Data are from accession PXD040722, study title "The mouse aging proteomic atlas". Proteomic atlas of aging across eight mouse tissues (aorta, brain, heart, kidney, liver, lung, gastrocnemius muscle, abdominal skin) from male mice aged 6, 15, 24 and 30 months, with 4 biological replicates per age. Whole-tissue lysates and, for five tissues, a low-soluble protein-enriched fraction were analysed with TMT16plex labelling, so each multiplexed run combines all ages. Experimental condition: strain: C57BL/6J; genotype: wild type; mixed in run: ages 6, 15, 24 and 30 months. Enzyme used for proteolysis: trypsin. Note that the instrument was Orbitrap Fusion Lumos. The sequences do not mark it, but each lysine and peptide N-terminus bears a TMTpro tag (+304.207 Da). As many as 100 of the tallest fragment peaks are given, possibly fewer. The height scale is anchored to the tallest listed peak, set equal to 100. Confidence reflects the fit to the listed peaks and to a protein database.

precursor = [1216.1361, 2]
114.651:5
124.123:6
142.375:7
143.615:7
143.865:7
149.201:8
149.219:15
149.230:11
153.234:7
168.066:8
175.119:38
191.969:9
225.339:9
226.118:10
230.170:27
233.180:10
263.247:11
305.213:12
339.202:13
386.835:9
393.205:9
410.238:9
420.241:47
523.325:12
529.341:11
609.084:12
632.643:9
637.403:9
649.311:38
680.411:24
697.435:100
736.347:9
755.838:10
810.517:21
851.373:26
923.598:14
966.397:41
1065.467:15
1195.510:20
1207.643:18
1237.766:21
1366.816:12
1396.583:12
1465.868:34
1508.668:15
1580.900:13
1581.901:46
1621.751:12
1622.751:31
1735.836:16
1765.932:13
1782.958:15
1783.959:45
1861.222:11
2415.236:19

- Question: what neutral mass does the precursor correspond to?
  2430.258 Da, where the mass equals 2 times (m/z − 1.00728).

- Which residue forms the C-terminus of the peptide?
  Residue: arginine (R).

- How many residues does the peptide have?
  The peptide is 20 residues long.

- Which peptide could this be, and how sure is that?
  {"DNDSDDVESNLLLPAGIALR": "99%"}

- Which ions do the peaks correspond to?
  175.12 [y1]; 529.34 [y5]; 697.44 [y7]; 810.52 [y8]; 923.60 [y9]; 1237.77 [y12]; 1366.82 [y13]; 1465.87 [y14]; 1580.90 [y15]; 1782.96 [y17]; 420.24 [b1]; 649.31 [b3]; 736.35 [b4]; 851.37 [b5]; 966.40 [b6]; 1065.47 [b7]; 1508.67 [b11]; 1621.75 [b12]; 680.41 [y7-NH3]; 1765.93 [y17-NH3]; 226.12 [int PAG]; 339.20 [int LPAG]; 410.24 [int PAGIA]; 523.33 [int PAGIAL]; 305.21 [cleaved tag]

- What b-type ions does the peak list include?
  b1, b3, b4, b5, b6, b7, b11 and b12.

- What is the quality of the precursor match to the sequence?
  Against the calculated m/z of 1216.1354, the error is +0.6 ppm.

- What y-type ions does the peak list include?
  y1, y5, y7, y8, y9, y12, y13, y14, y15 and y17.

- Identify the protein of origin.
  Myoferlin (Myof, Q69ZN7), residues 337 to 356.